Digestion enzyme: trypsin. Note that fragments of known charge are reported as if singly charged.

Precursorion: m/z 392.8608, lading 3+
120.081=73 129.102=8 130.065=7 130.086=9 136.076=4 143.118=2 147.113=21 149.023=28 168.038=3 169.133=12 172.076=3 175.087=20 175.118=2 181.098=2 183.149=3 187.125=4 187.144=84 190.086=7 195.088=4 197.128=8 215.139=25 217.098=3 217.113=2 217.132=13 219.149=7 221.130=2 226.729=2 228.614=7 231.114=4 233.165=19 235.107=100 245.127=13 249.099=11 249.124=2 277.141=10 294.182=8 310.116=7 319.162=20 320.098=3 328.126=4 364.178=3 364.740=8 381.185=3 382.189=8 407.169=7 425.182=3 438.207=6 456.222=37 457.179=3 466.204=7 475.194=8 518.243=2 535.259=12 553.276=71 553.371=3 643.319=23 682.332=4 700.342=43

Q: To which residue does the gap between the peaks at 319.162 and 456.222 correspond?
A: Peak-to-peak difference 137.060; matches histidine (H), residue mass 137.059.

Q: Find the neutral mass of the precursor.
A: The calculation (m/z − 1.00728) × 3 returns 1175.561 Da.

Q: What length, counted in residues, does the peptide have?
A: Length: 10 residues.

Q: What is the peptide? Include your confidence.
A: DFTLFPHGDK
Chance of being right: 99%
Also possible: none close

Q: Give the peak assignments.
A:
- imm. F, 120.081
- y1-H2O, 129.102
- y1-NH3, 130.086
- y1, 147.113
- int. TL-CO, 187.144
- int. HG, 195.088
- int. TL-H2O, 197.128
- int. TL, 215.139
- int. FT-CO, 221.130
- y4²⁺, 228.614
- int. FT-H2O, 231.114
- a2, 235.107
- int. FP, 245.127
- int. FT, 249.124
- y5²⁺, 277.141
- int. HGD, 310.116
- y3, 319.162
- int. FPH, 382.189
- int. PHGD, 407.169
- y4-H2O, 438.207
- y4, 456.222
- y5-H2O, 535.259
- y5, 553.276
- y6-H2O, 682.332
- y6, 700.342

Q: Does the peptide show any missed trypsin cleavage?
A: None.

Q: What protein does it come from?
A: Multidrug resistance-associated protein 4-like (LOC113493562, A0A7E5VGG8, Trichoplusia ni), residues 585 to 594.